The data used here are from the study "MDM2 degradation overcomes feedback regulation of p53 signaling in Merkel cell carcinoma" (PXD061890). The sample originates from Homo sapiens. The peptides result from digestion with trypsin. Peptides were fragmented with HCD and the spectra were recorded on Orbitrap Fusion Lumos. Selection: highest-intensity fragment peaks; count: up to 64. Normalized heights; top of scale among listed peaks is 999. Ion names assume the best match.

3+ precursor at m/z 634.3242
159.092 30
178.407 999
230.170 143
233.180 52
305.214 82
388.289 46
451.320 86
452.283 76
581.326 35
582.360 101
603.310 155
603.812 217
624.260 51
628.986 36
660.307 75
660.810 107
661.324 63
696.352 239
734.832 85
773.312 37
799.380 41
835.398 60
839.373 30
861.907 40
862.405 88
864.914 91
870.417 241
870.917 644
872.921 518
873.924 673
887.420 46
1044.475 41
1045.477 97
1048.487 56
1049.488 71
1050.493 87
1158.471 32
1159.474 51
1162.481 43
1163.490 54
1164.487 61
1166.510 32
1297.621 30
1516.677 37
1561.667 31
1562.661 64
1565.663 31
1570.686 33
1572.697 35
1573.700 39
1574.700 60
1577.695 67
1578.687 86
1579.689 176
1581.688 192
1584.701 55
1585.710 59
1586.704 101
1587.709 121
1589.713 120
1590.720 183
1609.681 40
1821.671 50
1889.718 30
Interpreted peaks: 451.32 -> y1, 582.36 -> y2, 603.31 -> y8++, 452.28 -> b1, 581.33 -> b2, 696.35 -> b3, 305.21 -> tag ion, 603.81 -> y8++ isotope
Proposed peptide: (+304.21)-FEDATVQSDMK(+304.21) plus a sodium ion in place of a proton (+21.982 Da), site not determined
Certainty: less likely, 30%
Precursor neutral mass: 1899.951 Da